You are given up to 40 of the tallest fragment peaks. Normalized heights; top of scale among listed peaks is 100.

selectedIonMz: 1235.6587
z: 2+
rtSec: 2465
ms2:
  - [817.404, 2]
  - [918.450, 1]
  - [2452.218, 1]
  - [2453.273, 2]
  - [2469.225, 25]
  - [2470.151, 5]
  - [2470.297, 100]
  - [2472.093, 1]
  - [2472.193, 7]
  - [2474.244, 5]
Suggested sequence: LKENAQNIIGMQLVTPQTSAEGK, 0.60
Neutral mass: 2469.303 Da
Annotation:
mz,ion
817.404,y8
918.450,y9
2470.297,parent

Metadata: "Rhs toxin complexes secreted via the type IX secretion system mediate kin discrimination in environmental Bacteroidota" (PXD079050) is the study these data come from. The sample was sourced from Chryseobacterium nematophagum. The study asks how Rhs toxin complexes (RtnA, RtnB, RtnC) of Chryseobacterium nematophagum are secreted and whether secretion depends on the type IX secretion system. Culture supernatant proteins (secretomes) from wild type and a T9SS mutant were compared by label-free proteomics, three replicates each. Sample details: material: culture supernatant (secreted proteins); time: overnight culture; extract: TCA precipitation. Digestion was done with trypsin. Source instrument: timsTOF HT.